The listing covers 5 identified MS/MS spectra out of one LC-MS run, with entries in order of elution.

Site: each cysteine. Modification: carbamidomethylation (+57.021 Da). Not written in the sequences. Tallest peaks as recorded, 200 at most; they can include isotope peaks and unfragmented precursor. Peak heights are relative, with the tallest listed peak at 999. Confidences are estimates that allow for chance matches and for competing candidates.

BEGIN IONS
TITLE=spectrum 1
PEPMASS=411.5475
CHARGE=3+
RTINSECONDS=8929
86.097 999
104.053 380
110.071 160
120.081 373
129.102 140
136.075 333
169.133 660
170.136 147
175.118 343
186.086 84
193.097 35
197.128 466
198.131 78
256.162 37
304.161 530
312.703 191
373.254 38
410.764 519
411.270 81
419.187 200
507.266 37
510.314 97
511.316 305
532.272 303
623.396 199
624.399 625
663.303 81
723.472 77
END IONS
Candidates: {"ANVATLMLDER": "near certain"}
Modifications: none | Calculated mass: 1231.6231 Da | Protein: endopeptidase La (PP_0680, Q88Q18) | Location: 720-730
Fragment ions:
86.097,imm L/I
304.161,y2
104.053,imm M
175.118,y1
532.272,y4
419.187,y3
186.086,b2

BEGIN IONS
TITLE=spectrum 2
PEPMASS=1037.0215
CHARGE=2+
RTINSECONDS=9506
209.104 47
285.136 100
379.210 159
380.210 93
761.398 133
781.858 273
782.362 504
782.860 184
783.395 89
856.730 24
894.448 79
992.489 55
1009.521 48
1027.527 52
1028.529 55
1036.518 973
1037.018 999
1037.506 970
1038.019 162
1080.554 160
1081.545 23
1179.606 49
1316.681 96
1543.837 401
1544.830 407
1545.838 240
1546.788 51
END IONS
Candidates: {"HFLETQHVAFTPGLDFGR picked at isotope +1": "very likely", "HFLETEHVAFTPGLDFGR": "long shot"}
The evidence is split between these peptides.
Modifications: none | Calculated mass: 2071.0276 Da
Fragment ions (first sequence):
1080.554,y10
379.210,y3
761.398,y7
285.136,b2
1316.681,y12
894.448,y16(2+)
992.489,b8
1027.527,prec-H2O(2+)
1179.606,y11
1009.521,y9

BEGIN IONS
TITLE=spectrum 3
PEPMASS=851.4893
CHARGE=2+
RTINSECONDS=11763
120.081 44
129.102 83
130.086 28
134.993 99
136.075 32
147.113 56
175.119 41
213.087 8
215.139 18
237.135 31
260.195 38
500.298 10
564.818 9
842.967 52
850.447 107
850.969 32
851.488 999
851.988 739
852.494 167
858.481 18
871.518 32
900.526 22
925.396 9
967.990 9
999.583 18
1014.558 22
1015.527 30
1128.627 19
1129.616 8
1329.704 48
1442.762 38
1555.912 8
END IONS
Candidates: {"RVTTLVTEVESNLLK": "very likely"}
Modifications: none | Calculated mass: 1700.9672 Da | Protein: Protein phosphatase CheZ (cheZ, Q88EW3) | Location: 185-199
Fragment ions:
851.488,prec(2+)
851.988,prec(2+) 13C
852.494,prec(2+) 13C2
129.102,y1-H2O
147.113,y1
842.967,prec-NH3(2+)
1329.704,b12
260.195,y2
1015.527,y9-NH3
130.086,y1-NH3
900.526,b8
1014.558,y9-H2O
1128.627,b10
215.139,internal-TL
999.583,b9
500.298,b9(2+)
564.818,b10(2+)

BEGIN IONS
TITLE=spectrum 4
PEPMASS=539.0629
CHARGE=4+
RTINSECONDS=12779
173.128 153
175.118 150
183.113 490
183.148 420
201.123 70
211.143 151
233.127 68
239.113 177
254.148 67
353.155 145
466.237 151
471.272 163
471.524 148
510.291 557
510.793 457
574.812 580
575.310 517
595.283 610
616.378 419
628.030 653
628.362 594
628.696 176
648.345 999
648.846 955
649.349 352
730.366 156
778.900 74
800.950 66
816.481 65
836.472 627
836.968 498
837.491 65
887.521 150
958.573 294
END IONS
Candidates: {"LSAPLADATNKLAASIAEKLR": "very likely"}
Modifications: none | Calculated mass: 2152.2216 Da | Protein: Bifunctional protein PutA (putA, Q88D80) | Location: 114-134
Fragment ions:
628.030,y18(3+)
836.472,y16(2+)
628.362,y18(3+) 13C
836.968,y16(2+) 13C
183.113,b2-H2O
510.793,y20(4+)
183.148,internal-PL-CO
616.378,y5
958.573,y9
628.696,y18(3+) 13C2
471.272,y9-NH3(2+)
173.128,a2
211.143,internal-PL
175.118,y1
887.521,y8
201.123,b2
254.148,b3-H2O
800.950,y15(2+)
816.481,y7

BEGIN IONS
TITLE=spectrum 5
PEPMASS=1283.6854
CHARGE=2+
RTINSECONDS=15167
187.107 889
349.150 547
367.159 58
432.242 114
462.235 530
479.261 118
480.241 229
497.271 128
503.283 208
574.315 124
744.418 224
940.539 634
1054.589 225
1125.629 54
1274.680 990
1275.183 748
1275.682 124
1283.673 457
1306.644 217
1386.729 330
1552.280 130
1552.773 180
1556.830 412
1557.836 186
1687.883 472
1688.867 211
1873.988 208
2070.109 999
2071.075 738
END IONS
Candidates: {"QPASLPVSVMGLNFANPVGLAAGLDK": "very likely"}
Modifications: none | Calculated mass: 2565.3625 Da | Protein: Dihydroorotate dehydrogenase (quinone) (pyrD, Q88L40) | Location: 40-65
Fragment ions:
2070.109,y21
1274.680,prec-H2O(2+)
187.107,internal-VS
1275.183,prec-H2O(2+) 13C
940.539,y10
1687.883,y17
1556.830,y16
1386.729,y14
480.241,b5-NH3
1054.589,y11
744.418,y8
503.283,y5
1873.988,y19
1557.836,y16 13C
497.271,b5
1275.682,prec-H2O(2+) 13C2
574.315,y6
479.261,b5-H2O
432.242,y4
367.159,b4-NH3
1125.629,y12

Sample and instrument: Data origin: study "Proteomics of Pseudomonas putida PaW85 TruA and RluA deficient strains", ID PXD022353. Sample source (organism): Pseudomonas putida KT2440. Sample details: strain: PaW85 (KT2440 isogenic); material: whole cells; genotype: truA deletion; medium: M9 glucose + casamino acids; time: mid-log phase. The digesting enzyme was trypsin. The mass spectrometer used for acquisition was LTQ Orbitrap XL.